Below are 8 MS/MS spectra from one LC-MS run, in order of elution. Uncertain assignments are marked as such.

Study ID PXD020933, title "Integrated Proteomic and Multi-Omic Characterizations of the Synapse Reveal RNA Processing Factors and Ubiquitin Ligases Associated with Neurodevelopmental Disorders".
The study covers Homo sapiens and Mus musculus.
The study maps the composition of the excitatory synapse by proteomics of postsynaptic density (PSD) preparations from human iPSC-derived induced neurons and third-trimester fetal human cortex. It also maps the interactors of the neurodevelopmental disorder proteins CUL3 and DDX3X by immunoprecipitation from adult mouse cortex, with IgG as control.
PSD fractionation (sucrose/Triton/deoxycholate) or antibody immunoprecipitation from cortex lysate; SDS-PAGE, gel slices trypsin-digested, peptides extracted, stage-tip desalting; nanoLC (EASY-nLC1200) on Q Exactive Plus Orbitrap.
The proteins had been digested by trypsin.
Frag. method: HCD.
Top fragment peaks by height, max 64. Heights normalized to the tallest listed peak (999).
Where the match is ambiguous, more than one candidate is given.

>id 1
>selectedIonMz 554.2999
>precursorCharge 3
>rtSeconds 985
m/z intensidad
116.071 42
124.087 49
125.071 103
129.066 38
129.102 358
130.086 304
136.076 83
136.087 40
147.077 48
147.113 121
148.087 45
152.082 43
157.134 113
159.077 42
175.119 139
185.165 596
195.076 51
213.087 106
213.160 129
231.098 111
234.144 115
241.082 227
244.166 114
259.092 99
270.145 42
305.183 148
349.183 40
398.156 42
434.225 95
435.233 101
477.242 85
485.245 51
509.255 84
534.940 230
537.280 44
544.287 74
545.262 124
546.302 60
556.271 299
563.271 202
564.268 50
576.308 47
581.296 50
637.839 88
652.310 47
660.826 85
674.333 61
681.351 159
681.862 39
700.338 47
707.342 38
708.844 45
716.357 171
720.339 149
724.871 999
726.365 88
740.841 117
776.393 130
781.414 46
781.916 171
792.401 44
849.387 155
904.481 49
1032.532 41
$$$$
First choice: VISSIEQKTERNEK - secure
Intensity explained: 42% | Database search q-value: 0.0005
Fragment ions:
  129.102 y1-H2O
  130.086 y1-NH3
  147.113 y1
  185.165 a2
  213.160 b2
  546.302 y4
  581.296 y9 2+
  637.839 y10 2+
  681.351 y11 2+
  716.357 y12-NH3 2+
  724.871 y12 2+
  776.393 y6
  781.414 y13 2+
  904.481 y7

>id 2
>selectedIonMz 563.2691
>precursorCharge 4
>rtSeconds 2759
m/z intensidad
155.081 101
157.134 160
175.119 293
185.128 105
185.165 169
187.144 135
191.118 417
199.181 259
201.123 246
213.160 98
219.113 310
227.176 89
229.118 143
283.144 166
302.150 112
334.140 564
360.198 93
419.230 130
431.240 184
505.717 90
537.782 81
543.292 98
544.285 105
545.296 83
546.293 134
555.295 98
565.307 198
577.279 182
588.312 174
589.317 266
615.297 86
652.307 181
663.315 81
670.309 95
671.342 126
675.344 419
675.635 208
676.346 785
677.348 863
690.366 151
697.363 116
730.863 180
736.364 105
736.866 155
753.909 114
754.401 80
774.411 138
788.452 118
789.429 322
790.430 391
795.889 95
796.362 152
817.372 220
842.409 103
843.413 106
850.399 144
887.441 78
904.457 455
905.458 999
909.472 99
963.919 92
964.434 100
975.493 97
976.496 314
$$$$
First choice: IIPGFMC(cam)QGGDFTRHNGTGGK - probable
Intensity explained: 10% | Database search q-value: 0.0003
Fragment ions:
  199.181 a2
  227.176 b2
  419.230 y5
  537.782 y10 2+
  615.297 y12-NH3 2+
  652.307 y13 2+
  796.362 y15 2+
  850.399 b15-H2O 2+
  909.472 y9-H2O
  963.919 y18 2+

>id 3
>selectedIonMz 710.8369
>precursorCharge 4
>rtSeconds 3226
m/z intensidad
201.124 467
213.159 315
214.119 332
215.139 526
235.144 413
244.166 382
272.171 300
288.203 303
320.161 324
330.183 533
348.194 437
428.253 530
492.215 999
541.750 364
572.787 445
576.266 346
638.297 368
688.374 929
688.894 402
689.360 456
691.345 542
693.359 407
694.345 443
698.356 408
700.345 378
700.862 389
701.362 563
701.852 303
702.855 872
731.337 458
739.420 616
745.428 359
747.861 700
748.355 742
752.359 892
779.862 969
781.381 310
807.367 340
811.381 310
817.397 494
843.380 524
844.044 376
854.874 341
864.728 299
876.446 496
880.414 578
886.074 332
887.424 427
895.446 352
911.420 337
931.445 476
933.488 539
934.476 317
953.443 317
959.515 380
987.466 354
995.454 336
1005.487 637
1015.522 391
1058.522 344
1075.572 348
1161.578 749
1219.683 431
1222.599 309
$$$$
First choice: ALKC(cam)EEHDVSLPLSEHNEPWFM(ox)R - probable
Intensity explained: 24% | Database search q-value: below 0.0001
Fragment ions:
  492.215 b8 2+
  541.750 b9 2+
  576.266 b10-H2O 2+
  731.337 b6
  747.861 y12-CH4SO 2+
  752.359 y5
  779.862 y12 2+
  781.381 b14-H2O 2+
  817.397 y6-CH4SO
  843.380 y20 3+
  886.074 y21 3+
  931.445 y7-CH4SO
  995.454 y7

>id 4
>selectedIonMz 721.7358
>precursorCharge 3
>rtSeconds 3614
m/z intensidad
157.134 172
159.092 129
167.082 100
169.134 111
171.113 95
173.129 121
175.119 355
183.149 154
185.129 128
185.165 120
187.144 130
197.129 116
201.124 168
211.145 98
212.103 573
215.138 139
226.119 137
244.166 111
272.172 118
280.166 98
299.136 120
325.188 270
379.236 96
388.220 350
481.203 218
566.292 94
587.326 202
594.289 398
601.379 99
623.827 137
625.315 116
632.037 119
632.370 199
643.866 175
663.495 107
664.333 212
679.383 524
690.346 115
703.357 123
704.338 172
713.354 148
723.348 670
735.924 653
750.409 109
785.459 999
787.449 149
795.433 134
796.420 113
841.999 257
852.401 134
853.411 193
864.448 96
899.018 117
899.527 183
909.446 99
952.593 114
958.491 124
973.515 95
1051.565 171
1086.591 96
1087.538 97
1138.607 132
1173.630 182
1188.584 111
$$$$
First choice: (pyro)-QASPNIVIALSGNKADLANKR - secure
Intensity explained: 44% | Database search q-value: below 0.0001
Fragment ions:
  175.119 y1
  299.136 internal SPN
  325.188 internal PNI
  481.203 b5
  566.292 a6
  587.326 y11 2+
  594.289 b6
  601.379 y5
  632.037 y18 3+
  632.370 y18 3+ iso1
  643.866 y12 2+
  679.383 y13 2+
  735.924 y14 2+
  785.459 y15 2+
  787.449 y7
  841.999 y16 2+
  899.018 y17 2+
  899.527 y17 2+ iso1
  1086.591 y10
  1173.630 y11

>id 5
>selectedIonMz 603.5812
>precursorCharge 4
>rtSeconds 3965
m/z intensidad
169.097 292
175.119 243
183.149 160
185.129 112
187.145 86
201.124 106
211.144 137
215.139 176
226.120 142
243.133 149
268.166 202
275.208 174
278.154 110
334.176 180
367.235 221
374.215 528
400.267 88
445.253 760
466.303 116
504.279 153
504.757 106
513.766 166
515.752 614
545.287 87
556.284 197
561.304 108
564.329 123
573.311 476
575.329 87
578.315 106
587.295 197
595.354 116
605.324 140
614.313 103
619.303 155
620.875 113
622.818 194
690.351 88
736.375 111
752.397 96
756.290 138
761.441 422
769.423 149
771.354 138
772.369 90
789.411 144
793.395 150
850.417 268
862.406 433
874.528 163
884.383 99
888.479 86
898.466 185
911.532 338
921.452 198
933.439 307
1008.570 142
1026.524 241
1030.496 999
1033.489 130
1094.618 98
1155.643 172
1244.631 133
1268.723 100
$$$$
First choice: IPAVVVEKDAVFIPAGWDNDKK - probable
Intensity explained: 30% | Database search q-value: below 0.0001
Fragment ions:
  183.149 a2
  211.144 b2
  226.120 internal PAG
  268.166 internal PAV
  275.208 y2
  367.235 internal PAVV
  466.303 internal PAVVV
  504.279 y4
  515.752 y9 2+
  619.303 y5
  862.406 y7
  933.439 y8
  1030.496 y9
  1268.723 b12

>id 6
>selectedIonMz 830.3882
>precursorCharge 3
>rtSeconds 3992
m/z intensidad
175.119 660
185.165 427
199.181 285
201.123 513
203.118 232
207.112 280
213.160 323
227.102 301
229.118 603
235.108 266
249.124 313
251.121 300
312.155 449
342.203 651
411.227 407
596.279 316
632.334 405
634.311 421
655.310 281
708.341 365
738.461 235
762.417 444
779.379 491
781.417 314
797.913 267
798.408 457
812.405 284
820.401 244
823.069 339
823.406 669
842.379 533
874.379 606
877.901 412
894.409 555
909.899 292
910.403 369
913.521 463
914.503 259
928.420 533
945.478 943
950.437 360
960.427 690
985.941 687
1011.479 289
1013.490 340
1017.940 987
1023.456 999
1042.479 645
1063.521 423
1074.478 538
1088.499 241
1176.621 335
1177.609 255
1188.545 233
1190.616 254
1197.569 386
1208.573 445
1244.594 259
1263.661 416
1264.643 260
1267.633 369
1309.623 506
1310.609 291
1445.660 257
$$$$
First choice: LDILDTAGQEEFGAMREQYM(ox)R - uncertain; or LDILDTAGQEEFGAM(ox)REQYMR - uncertain
Positional isomers that this scan does not fully resolve.
Fragment ions under the best match:
  175.119 y1
  201.123 a2
  229.118 b2
  342.203 b3
  781.417 b8-H2O
  842.379 y14-CH4SO 2+
  874.379 y14 2+
  877.901 y15-CH4SO 2+
  909.899 y15 2+
  910.403 y15 2+ iso1
  928.420 y16-CH4SO 2+
  960.427 y16 2+
  985.941 y17-CH4SO 2+
  1017.940 y17 2+
  1042.479 y18-CH4SO 2+
  1074.478 y18 2+
  1188.545 y20 2+

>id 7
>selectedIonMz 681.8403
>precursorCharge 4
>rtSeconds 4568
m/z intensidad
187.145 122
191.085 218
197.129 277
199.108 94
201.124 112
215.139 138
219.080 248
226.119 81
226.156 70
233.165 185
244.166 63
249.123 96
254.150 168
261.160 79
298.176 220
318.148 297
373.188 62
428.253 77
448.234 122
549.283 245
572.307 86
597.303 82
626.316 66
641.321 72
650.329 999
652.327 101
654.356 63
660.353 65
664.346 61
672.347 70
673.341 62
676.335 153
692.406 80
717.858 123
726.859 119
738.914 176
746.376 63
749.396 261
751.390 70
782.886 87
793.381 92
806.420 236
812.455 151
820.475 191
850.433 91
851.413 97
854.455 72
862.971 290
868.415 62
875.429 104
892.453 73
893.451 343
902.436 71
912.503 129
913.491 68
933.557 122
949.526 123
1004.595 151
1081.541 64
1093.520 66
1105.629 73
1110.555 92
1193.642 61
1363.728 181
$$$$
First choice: LTTPTYGDLNHLVSATM(ox)SGVTTC(cam)LR - probable
Intensity explained: 34% | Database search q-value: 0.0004
Fragment ions:
  187.145 a2
  197.129 b2-H2O
  215.139 b2
  298.176 b3-H2O
  448.234 y3
  549.283 y4
  650.329 y5
  749.396 y6
  806.420 y7
  893.451 y8
Probably co-isolated: M(ox)AVTFIGNSTAIQELFKR, charge 3, m/z 681.36; its peaks: b2 219.080, b3 318.148, y5 692.406, y7 933.557, y8 1004.595, y12 1363.728

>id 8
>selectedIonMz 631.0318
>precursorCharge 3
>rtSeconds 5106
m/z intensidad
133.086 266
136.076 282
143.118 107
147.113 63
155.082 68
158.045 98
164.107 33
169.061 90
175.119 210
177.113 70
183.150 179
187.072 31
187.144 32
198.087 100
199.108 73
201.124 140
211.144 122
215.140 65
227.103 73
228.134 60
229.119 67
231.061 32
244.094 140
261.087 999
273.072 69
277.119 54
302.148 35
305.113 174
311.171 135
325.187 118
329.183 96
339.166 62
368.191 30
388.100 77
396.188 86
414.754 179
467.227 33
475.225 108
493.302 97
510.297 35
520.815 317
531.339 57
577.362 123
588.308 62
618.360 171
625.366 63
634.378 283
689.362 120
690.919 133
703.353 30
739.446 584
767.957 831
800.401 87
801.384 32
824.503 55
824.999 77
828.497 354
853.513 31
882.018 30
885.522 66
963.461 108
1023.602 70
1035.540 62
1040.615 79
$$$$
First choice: EGGLGPLNIPLLADVTRR - secure
Intensity explained: 40% | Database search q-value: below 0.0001
Fragment ions:
  169.061 b2-H2O
  175.119 y1
  187.072 b2
  228.134 internal GGL
  244.094 b3
  325.187 internal PLN
  339.166 b4-H2O
  396.188 b5-H2O
  520.815 y9 2+
  531.339 y4
  577.362 y10 2+
  634.378 y11 2+
  690.919 y12 2+
  739.446 y13 2+
  767.957 y14 2+
  824.503 y15 2+
  824.999 y15 2+ iso1
  1023.602 y9-NH3
  1040.615 y9